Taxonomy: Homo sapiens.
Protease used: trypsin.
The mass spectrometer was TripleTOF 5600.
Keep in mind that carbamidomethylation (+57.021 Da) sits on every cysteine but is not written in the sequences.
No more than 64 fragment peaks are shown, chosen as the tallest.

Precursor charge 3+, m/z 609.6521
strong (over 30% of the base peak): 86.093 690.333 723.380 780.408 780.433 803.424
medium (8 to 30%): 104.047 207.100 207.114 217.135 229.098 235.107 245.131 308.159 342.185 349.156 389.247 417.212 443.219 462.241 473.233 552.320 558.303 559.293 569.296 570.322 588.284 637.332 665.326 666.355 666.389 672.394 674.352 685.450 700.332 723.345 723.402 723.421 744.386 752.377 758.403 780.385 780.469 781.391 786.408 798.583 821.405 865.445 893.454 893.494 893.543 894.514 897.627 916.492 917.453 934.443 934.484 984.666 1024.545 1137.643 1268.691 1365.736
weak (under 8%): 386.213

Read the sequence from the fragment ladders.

Precursor (3+) at m/z 609.6521: neutral mass 1825.934 Da.

Reading the y ions from the C-terminus, with water plus a proton (19.018) as the start:
y(n) 389.247: +370.229 = a gap that this step does not resolve
y(n) 552.320: +163.073 = Y
y(n) 666.355: +114.035 = possibly N, or G + G
y(n) 723.380: +57.025 = G
y(n) 780.408: +57.028 = G
y(n) 893.494: +113.086 = L/I
y(n) 1024.545: +131.051 = M
y(n) 1365.736: +341.191 = a gap that this step does not resolve
Whole peptide (MH+) minus the last y ion: 461.21 = a gap that this step does not resolve

b series from the N-terminal end, starting value H+ (1.007):
b2 235.107: +234.100 = a mass that would fit A + Y, or F + S, or H + P
b3 349.156: +114.049 = N
b4 462.241: +113.085 = L/I
b5 559.293: +97.052 = P
b6 690.333: +131.040 = M
b7 803.424: +113.091 = L/I

What the steps support is {234.100}NLPMLMLGG{114.035}Y{370.229}; they leave the rest open. L is written for L/I.

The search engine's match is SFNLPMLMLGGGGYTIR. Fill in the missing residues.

SF weighs 234.100, for the gap of 234.100.
GG weighs 114.043, for the gap of 114.035.
TIR weighs 370.233, for the gap of 370.229.
Its calculated mass is 1825.922 Da, and the precursor gives 1825.934.

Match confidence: 99%
Fragment ions: [(207.114, "a2"), (229.098, "int. GGGG"), (235.107, "b2"), (349.156, "b3"), (389.247, "y3"), (462.241, "b4"), (473.233, "int. PMLM"), (552.320, "y4"), (559.293, "b5"), (666.355, "y6"), (674.352, "y13-H2O++"), (690.333, "b6"), (723.380, "y7"), (780.408, "y8"), (786.408, "b7-NH3"), (803.424, "b7"), (893.494, "y9"), (917.453, "b8-NH3"), (934.443, "b8"), (1024.545, "y10"), (1365.736, "y13")]